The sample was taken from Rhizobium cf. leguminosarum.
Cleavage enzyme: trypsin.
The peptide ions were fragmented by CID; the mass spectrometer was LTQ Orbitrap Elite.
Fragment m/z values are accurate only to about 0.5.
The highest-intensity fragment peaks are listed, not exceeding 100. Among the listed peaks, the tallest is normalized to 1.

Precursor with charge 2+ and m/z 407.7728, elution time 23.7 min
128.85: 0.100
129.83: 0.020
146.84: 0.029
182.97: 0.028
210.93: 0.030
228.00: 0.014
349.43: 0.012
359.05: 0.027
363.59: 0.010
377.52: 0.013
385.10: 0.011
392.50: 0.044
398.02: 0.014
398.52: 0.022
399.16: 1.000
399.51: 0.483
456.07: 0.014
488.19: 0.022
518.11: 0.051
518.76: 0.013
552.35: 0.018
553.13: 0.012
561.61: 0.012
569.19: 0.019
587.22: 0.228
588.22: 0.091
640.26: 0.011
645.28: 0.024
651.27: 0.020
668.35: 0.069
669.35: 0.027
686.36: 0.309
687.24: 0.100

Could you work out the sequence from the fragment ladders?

Precursor m/z = 407.7728, charge = 2+, neutral mass = 813.531 Da.

y ladder (C-terminus first), start = water + proton (19.018):
y1 146.84: +127.82 = K/Q
y3 359.05: +212.21 = a mass that would fit D + P, or L/I + V
y4 488.19: +129.14 = E
y5 587.22: +99.03 = V
y6 686.36: +99.14 = V
How far from the last y ion to MH+? 128.18 = K/Q

The steps fix (K/Q)VVE[212.21 Da](K/Q), where a mass stands for residues that they leave open.

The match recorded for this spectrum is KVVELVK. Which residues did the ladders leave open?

The gap of 212.21 is LV, calculated 212.152.
The whole peptide comes to 813.532 Da, against 813.531 measured.

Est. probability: 99%
Marked peaks:
- y1 +K, 146.84
- y3 +LV, 359.05
- y4 +E, 488.19
- y5 +V, 587.22
- y6 +V, 686.36
- y1-18, 128.85
- b2-17, 210.93
- b6-17, 651.27
- precursor-18^2+, 398.52
- precursor-17^2+, 399.51
- y5 isotope, 588.22
- y6 isotope, 687.24